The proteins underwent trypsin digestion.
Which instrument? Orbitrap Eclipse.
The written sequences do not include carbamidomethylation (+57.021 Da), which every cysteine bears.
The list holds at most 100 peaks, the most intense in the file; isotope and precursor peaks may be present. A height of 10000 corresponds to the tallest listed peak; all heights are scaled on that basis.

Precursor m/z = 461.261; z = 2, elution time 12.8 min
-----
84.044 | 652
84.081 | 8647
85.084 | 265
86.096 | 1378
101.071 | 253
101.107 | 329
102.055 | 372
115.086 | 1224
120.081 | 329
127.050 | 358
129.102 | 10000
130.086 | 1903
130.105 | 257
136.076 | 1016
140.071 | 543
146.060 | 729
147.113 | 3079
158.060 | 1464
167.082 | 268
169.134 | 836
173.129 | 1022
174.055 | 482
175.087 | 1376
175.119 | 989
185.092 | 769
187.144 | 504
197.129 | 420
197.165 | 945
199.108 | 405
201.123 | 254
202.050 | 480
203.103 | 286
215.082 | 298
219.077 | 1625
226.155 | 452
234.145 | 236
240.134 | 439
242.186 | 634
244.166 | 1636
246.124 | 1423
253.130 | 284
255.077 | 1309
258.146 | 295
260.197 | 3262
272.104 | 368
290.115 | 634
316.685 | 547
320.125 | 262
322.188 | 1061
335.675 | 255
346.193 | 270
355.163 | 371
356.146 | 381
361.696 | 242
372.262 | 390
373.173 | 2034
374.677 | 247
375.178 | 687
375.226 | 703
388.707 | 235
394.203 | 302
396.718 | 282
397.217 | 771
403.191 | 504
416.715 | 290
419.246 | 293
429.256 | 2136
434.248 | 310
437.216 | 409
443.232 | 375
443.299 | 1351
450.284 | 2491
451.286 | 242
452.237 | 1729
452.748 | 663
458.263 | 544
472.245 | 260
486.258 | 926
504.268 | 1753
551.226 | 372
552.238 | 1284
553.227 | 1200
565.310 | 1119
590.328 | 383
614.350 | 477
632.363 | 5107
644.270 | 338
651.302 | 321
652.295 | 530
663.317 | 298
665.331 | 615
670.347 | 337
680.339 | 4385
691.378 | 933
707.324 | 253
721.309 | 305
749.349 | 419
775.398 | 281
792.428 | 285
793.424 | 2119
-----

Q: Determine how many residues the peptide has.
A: Residue count: 7.

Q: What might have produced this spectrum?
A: KIN(deam)DFRK
Assignment confidence: 98%

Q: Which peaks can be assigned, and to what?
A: 84.08 imm K-NH3 | 85.08 imm K-NH3 M+1 | 86.10 imm L/I | 101.11 a1 | 120.08 imm F | 129.10 y1-H2O | 130.09 y1-NH3 | 130.11 y1-H2O M+1 | 147.11 y1 | 242.19 b2 | 388.71 y6-NH3^2 | 397.22 y6^2 | 450.28 y3 | 451.29 y3 M+1 | 452.75 parent-NH3^2 | 472.25 b4 | 565.31 y4 | 663.32 y5-NH3 | 680.34 y5 | 793.42 y6

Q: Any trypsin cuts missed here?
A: Total missed: 2 (after K1 and R6).